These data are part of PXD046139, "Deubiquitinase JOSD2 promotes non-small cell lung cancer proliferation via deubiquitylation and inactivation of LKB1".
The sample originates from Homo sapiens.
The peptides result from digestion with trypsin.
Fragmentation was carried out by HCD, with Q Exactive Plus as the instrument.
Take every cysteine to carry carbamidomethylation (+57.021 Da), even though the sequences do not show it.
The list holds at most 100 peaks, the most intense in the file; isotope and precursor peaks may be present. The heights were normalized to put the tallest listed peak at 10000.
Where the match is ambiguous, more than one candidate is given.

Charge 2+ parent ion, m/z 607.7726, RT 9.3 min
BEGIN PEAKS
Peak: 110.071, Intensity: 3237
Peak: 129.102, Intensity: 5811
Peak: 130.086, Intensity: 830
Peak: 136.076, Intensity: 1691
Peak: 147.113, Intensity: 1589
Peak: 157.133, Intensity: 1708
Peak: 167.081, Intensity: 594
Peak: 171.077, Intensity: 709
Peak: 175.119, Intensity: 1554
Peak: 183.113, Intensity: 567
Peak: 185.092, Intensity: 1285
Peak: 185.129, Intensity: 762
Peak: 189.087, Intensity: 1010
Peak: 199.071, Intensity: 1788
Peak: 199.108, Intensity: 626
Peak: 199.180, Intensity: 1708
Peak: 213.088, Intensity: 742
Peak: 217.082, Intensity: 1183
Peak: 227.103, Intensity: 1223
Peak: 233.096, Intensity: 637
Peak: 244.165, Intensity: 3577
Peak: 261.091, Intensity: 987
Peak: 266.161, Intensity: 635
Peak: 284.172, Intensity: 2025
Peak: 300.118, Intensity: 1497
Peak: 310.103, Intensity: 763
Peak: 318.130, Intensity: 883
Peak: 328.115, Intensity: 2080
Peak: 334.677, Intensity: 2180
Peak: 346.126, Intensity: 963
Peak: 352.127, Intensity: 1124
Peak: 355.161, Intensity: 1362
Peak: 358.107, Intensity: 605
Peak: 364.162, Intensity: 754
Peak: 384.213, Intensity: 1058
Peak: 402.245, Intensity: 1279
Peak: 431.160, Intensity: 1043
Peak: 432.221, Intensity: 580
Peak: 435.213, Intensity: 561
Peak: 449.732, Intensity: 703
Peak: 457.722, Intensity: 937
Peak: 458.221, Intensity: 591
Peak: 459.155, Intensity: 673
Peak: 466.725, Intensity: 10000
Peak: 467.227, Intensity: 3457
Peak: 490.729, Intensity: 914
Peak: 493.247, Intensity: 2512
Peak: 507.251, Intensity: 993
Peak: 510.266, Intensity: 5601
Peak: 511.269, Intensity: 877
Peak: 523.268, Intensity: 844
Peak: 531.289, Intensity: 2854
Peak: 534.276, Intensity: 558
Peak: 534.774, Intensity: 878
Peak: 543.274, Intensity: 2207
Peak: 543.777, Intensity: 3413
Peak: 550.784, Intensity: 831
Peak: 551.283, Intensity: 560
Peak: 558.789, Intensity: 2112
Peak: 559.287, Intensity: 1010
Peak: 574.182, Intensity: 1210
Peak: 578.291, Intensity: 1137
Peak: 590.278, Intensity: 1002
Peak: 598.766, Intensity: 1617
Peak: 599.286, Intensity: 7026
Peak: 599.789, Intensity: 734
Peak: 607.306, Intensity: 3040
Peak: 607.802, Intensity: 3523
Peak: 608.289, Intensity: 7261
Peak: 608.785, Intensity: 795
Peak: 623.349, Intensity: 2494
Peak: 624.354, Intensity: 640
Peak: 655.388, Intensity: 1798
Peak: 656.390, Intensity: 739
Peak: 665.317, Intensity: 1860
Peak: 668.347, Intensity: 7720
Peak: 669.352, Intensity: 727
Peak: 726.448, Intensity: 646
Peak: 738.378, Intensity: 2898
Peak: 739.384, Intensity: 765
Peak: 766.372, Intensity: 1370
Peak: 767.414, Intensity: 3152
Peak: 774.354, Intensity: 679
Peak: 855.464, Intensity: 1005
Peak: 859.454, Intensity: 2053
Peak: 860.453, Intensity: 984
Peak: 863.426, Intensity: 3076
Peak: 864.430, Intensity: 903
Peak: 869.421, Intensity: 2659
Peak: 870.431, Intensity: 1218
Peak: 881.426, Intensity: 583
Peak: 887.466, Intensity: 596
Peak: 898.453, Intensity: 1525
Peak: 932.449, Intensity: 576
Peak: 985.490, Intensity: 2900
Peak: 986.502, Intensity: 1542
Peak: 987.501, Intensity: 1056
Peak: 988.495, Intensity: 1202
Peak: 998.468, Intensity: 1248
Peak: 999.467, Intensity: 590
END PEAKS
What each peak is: y_1 +K at 147.113, y_2 +H at 284.172, y_4 +PE at 510.266, y_5 +L at 623.349, y_6 +D at 738.378, y_7 +M at 869.421, y_7++ at 435.213, y_8 +E at 998.468, b_2 +ES at 217.082, b_3 +E at 346.126, y_1-H2O at 129.102, y_1-NH3 at 130.086, y_2-H2O at 266.161, y_4-NH3 at 493.247, y_8-H2O++ at 490.729, b_2-H2O at 199.071, b_3-H2O at 328.115, b_4-H2O at 459.155, b_5-H2O at 574.182, a_2 at 189.087, a_3 at 318.130, precursor-H2O++ at 598.766, int PEH at 364.162, Imm-H at 110.071, y_4 M+1 at 511.269, y_5 M+1 at 624.354, y_6 M+1 at 739.384, y_7 M+1 at 870.431, y_8 M+1 at 999.467
Match: ESEMDLPEHK (99%)
Calculated mass: 1213.5285 Da; Error: +1.8 ppm; Backbone bonds with an ion: 7 of 9; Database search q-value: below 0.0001; Species: Homo sapiens; Measured neutral mass: 1213.531 Da